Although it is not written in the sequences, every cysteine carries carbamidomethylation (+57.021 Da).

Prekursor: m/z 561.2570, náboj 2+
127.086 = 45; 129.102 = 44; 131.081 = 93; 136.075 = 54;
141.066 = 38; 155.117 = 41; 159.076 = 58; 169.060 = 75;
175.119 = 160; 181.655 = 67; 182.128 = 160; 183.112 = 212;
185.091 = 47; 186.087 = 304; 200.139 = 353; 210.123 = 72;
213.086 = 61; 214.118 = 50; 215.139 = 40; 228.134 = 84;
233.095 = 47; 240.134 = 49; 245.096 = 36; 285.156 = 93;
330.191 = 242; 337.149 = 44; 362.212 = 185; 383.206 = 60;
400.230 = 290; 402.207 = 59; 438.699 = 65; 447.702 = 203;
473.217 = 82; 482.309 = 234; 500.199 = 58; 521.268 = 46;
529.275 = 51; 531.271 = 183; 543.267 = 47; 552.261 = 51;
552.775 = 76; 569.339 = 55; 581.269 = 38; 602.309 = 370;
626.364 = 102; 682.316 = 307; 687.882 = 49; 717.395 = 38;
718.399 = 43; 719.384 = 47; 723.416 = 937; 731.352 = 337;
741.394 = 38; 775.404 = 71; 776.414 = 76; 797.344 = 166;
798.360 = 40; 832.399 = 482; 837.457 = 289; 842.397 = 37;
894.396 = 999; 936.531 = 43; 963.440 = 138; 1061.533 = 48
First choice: SAMTEAMPQR
Estimated probability: 0.99
Close rivals: none close
Modified residues: none | Precursor error: -1.0 ppm | Intensity explained: 25% | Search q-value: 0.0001 | Protein: Uncharacterized oxidoreductase Rv1350 (fabG2, P9WGR9) | Location: 190-199 | Organism: Mycobacterium tuberculosis | Precursor neutral mass: 1120.499 Da | Residues whose order the peaks leave open: S1-A2, P8-Q9
Fragment assignments: {"131.08": "a2", "141.07": "b2-H2O", "159.08": "b2", "175.12": "y1", "383.21": "y3-NH3", "400.23": "y3", "473.22": "y8-H2O(2+)", "531.27": "y4", "602.31": "y5", "731.35": "y6", "832.40": "y7", "963.44": "y8"}
Probable co-eluting peptide: ANVNPGSPPLR (2+, m/z 561.31): b2 186.09, b3 285.16, y4 482.31, y5 569.34, y6 626.36, y7 723.42, y8 837.46, y9 936.53

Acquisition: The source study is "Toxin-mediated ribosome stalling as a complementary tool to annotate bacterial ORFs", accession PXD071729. Organism: Mycobacterium tuberculosis H37Rv. Proteins were proteolysed with trypsin. The experiment used Orbitrap Eclipse as its mass spectrometer.